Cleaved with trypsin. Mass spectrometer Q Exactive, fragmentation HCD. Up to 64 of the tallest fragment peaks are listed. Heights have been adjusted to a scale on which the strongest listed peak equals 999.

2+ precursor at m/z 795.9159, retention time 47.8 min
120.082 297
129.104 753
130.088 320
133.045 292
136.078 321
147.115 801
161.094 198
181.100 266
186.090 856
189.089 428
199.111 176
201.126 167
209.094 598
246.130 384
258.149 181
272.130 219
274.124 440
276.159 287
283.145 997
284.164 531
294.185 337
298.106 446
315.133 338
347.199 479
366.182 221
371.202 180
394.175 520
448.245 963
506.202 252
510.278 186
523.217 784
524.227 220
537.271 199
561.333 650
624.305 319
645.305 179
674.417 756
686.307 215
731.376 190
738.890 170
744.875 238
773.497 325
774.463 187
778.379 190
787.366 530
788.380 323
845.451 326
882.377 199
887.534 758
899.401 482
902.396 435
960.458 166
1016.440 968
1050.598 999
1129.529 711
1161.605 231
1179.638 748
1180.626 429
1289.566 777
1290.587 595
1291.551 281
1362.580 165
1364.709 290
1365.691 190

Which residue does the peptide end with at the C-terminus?
Lysine, i.e. K.

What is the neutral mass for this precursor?
1589.817 Da, i.e. (m/z − 1.00728) × 2.

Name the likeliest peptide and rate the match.
EPGQEYNVLLTAEK (prob. 0.99)

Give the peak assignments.
129.104 y1-H2O
130.088 y1-NH3
136.078 imm. Y
147.115 y1
199.111 a2
209.094 b2-H2O
258.149 y2-H2O
276.159 y2
283.145 PGQ internal
315.133 GQE internal
347.199 y3
394.175 b4-H2O
448.245 y4
523.217 b5-H2O
561.333 y5
674.417 y6
773.497 y7
887.534 y8
899.401 b8-H2O
1050.598 y9
1179.638 y10
1364.709 y12

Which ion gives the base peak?
That peak, m/z 1050.598, is y9: the last 9 residues (YNVLLTAEK), charge 1+.

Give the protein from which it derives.
Tenascin (TNC, P24821), residues 1044 to 1057.

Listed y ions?
y1, y2, y3, y4, y5, y6, y7, y8, y9, y10 and y12.

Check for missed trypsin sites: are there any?
Count: 0.